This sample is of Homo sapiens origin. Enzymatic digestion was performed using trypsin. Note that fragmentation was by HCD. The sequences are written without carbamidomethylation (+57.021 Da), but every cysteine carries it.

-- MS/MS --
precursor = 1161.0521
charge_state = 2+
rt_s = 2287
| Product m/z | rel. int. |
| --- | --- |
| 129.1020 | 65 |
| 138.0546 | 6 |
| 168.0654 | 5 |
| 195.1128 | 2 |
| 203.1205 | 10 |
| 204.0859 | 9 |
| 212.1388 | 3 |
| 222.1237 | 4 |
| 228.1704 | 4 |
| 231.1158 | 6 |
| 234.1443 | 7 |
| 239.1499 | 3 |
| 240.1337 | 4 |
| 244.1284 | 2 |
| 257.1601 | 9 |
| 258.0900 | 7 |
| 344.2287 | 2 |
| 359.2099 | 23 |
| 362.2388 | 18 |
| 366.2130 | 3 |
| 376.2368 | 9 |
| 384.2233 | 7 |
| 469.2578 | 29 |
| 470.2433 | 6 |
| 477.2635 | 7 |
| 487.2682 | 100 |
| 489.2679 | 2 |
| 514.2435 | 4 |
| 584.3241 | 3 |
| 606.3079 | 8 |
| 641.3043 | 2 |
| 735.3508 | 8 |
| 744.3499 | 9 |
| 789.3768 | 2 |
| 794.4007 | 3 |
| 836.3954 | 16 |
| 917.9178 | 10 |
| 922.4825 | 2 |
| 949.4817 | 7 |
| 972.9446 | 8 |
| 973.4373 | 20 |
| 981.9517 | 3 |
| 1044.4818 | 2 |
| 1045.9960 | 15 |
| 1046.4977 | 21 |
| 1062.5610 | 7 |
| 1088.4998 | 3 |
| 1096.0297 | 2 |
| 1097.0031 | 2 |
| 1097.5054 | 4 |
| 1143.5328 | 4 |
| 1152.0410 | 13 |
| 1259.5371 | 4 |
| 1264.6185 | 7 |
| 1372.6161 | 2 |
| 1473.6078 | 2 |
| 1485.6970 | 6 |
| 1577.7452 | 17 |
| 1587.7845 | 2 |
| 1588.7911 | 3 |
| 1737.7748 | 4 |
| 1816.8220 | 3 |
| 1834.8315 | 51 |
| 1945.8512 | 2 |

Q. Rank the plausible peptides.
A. MVKQPCPSESDIITEEDKSK
Confidence: 99%

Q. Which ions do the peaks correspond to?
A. b4 = 487.2682 | y1-H2O = 129.1020 | y16 = 1834.8315 | b4-H2O = 469.2578 | b3 = 359.2099 | y18^2 13C = 1046.4977 | y17-NH3^2 = 973.4373 | y3 = 362.2388 | y14 = 1577.7452 | y7 = 836.3954 | y18^2 = 1045.9960 | parent-H2O^2 = 1152.0410 | y16^2 = 917.9178 | a2 = 203.1205 | b6 = 744.3499 | internal KQ = 257.1601 | y17-H2O^2 = 972.9446 | y6 = 735.3508 | y5 = 606.3079 | y4 = 477.2635 | y9 = 1062.5610 | y8 = 949.4817 | internal PC = 258.0900 | y2 = 234.1443 | y11 = 1264.6185 | b2 = 231.1158 | b13 = 1485.6970 | b4-NH3 = 470.2433 | b11 = 1259.5371 | y15 = 1737.7748 | internal VK = 228.1704 | internal KQPC = 514.2435 | y16-H2O = 1816.8220 | y17^2 = 981.9517 | b5 = 584.3241 | b12 = 1372.6161 | b18^2 = 1044.4818 | internal DK = 244.1284 | y17-NH3 = 1945.8512 | y14^2 = 789.3768 | y3-H2O = 344.2287

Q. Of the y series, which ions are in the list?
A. y2, y3, y4, y5, y6, y7, y8, y9, y11, y14, y15, y16, y17 and y18.

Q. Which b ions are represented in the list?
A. b2, b3, b4, b5, b6, b11, b12, b13 and b18.

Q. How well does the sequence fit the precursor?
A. The mass error is -1.3 ppm, as the calculated m/z is 1161.0536.

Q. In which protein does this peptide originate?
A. PC4 and SFRS1-interacting protein (PSIP1, O75475), residues 199 to 218.